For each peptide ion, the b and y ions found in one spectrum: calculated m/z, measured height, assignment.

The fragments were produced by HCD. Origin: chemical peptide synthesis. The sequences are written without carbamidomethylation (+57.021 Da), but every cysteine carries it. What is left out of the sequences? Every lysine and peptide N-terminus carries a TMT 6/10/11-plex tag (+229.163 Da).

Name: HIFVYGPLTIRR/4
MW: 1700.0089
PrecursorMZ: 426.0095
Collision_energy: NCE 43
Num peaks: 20
175.119 28 y(1)
184.118 5 b(1)²⁺
220.150 1 y(5)³⁺
240.660 1 b(2)²⁺
273.180 1 y(4)²⁺
314.194 3 b(3)²⁺
329.722 1 y(5)²⁺
331.220 1 y(2)
367.229 100 b(1)
378.248 11 y(6)²⁺
406.759 20 y(7)²⁺
444.304 1 y(3)
480.313 34 b(2)
488.290 14 y(8)²⁺
537.825 4 y(9)²⁺
545.352 3 y(4)
627.382 8 b(3)
658.436 2 y(5)
726.450 1 b(4)
812.510 2 y(7)

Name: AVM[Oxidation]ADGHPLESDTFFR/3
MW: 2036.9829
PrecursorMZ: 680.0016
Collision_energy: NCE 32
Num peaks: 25
175.119 13 y(1)
301.207 5 b(1)
322.187 2 y(2)
400.276 8 b(2)
464.231 34 b(7)²⁺
469.256 2 y(3)
512.758 3 b(8)²⁺
547.311 4 b(3)
556.275 30 y(9)²⁺
570.303 23 y(4)
618.348 5 b(4)
624.804 3 y(10)²⁺
633.821 3 b(10)²⁺
653.315 8 y(11)²⁺
677.337 1 b(11)²⁺
685.330 4 y(5)
733.375 22 b(5)
734.851 5 b(12)²⁺
772.362 19 y(6)
785.374 2 b(13)²⁺
790.397 34 b(6)
901.405 37 y(7)
927.456 15 b(7)
1014.489 22 y(8)
1111.542 100 y(9)

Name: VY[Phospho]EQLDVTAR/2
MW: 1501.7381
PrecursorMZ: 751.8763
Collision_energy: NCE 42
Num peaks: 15
175.119 100 y(1)
246.156 12 y(2)
329.239 29 b(1)
347.204 12 y(3)
446.272 69 y(4)
561.299 9 y(5)
572.268 15 b(2)
674.383 2 y(6)
701.311 14 b(3)
802.442 7 y(7)
829.369 24 b(4)
931.484 3 y(8)
942.453 6 b(5)
1057.480 25 b(6)
1174.514 3 y(9)

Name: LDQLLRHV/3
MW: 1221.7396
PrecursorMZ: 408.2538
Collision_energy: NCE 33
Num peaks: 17
118.086 11 y(1)
255.145 16 y(2)
262.669 6 y(4)²⁺
319.211 6 y(5)²⁺
343.254 20 b(1)
411.246 28 y(3)
458.281 100 b(2)
484.808 54 b(6)²⁺
524.330 76 y(4)
553.338 18 b(7)²⁺
586.340 54 b(3)
637.414 19 y(5)
699.424 10 b(4)
765.473 1 y(6)
812.508 4 b(5)
880.500 2 y(7)
968.609 1 b(6)

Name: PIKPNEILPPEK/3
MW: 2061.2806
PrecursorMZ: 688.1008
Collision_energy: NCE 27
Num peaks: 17
301.689 1 y(3)²⁺
350.216 28 y(4)²⁺
376.276 3 y(1)
399.286 6 b(3)²⁺
406.758 1 y(5)²⁺
504.834 1 b(5)²⁺
505.318 1 y(2)
569.355 9 b(6)²⁺
602.371 5 y(3)
625.897 25 b(7)²⁺
682.439 100 b(8)²⁺
699.424 48 y(4)
730.966 4 b(9)²⁺
811.998 1 y(10)²⁺
812.508 6 y(5)
925.592 1 y(6)
1363.871 4 b(8)

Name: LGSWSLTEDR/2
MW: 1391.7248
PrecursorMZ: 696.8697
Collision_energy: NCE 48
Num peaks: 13
175.119 100 y(1)
290.146 34 y(2)
343.254 20 b(1)
400.276 15 b(2)
419.188 4 y(3)
487.308 22 b(3)
520.236 3 y(4)
633.320 2 y(5)
673.387 10 b(4)
720.352 2 y(6)
760.419 11 b(5)
873.503 1 b(6)
1050.485 1 y(9)

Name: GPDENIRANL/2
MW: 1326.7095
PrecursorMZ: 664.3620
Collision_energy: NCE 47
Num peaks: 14
132.102 2 y(1)
246.145 3 y(2)
287.192 39 b(1)
384.244 9 b(2)
473.283 13 y(4)
499.271 100 b(3)
506.275 9 b(7)²⁺
586.367 7 y(5)
628.314 54 b(4)
700.410 10 y(6)
742.357 76 b(5)
829.453 30 y(7)
855.441 10 b(6)
944.480 7 y(8)

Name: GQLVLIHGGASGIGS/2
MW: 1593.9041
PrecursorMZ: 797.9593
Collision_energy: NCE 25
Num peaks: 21
420.209 2 y(5)
495.819 4 b(7)²⁺
524.329 5 b(8)²⁺
528.334 2 b(3)
548.267 2 y(7)
552.840 6 b(9)²⁺
588.359 30 b(10)²⁺
605.289 14 y(8)
627.403 7 b(4)
631.875 21 b(11)²⁺
660.385 40 b(12)²⁺
716.927 100 b(13)²⁺
740.487 12 b(5)
742.348 22 y(9)
745.438 49 b(14)²⁺
853.571 29 b(6)
855.432 4 y(10)
968.516 3 y(11)
990.630 16 b(7)
1047.651 4 b(8)
1175.710 2 b(10)

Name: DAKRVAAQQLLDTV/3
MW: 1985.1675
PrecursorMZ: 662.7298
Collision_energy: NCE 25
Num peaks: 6
219.134 80 y(2)
713.930 20 b(9)²⁺
770.472 60 b(10)²⁺
827.014 80 b(11)²⁺
884.528 100 b(12)²⁺
935.052 20 b(13)²⁺

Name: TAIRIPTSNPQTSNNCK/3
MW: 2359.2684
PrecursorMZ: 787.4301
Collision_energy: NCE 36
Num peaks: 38
325.678 2 y(3)²⁺
331.218 22 b(1)
336.224 30 b(4)²⁺
376.276 65 y(1)
392.766 5 b(5)²⁺
402.255 23 b(2)
491.816 4 b(7)²⁺
515.339 16 b(3)
535.332 12 b(8)²⁺
536.306 47 y(2)
589.295 36 y(8)²⁺
592.353 74 b(9)²⁺
640.880 28 b(10)²⁺
650.349 48 y(3)
671.440 19 b(4)
704.909 70 b(11)²⁺
755.433 54 b(12)²⁺
764.392 50 y(4)
784.524 12 b(5)
798.949 13 b(13)²⁺
851.424 88 y(5)
855.970 19 b(14)²⁺
912.992 12 b(15)²⁺
923.476 6 y(14)²⁺
952.472 100 y(6)
980.018 15 y(15)²⁺
982.625 7 b(7)
993.007 9 b(16)²⁺
1015.536 16 y(16)²⁺
1069.657 10 b(8)
1080.531 29 y(7)
1177.583 63 y(8)
1183.700 76 b(9)
1280.752 4 b(10)
1291.626 6 y(9)
1378.658 5 y(10)
1408.811 10 b(11)
1576.759 10 y(12)

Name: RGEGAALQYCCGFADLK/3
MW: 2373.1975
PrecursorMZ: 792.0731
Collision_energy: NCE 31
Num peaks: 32
286.671 3 b(3)²⁺
376.276 66 y(1)
386.219 12 b(6)²⁺
386.271 4 b(1)
442.761 21 b(7)²⁺
489.360 70 y(2)
506.790 100 b(8)²⁺
520.276 4 y(7)²⁺
572.335 6 b(3)
588.322 41 b(9)²⁺
600.291 9 y(8)²⁺
604.387 59 y(3)
668.337 51 b(10)²⁺
675.424 78 y(4)
681.823 6 y(9)²⁺
700.394 6 b(5)
748.353 33 b(11)²⁺
771.431 20 b(6)
776.864 49 b(12)²⁺
822.492 34 y(5)
850.398 67 b(13)²⁺
879.514 72 y(6)
885.916 32 b(14)²⁺
943.430 74 b(15)²⁺
999.972 9 b(16)²⁺
1012.574 41 b(8)
1039.544 56 y(7)
1175.637 20 b(9)
1199.575 40 y(8)
1335.668 5 b(10)
1362.638 22 y(9)
1490.697 4 y(10)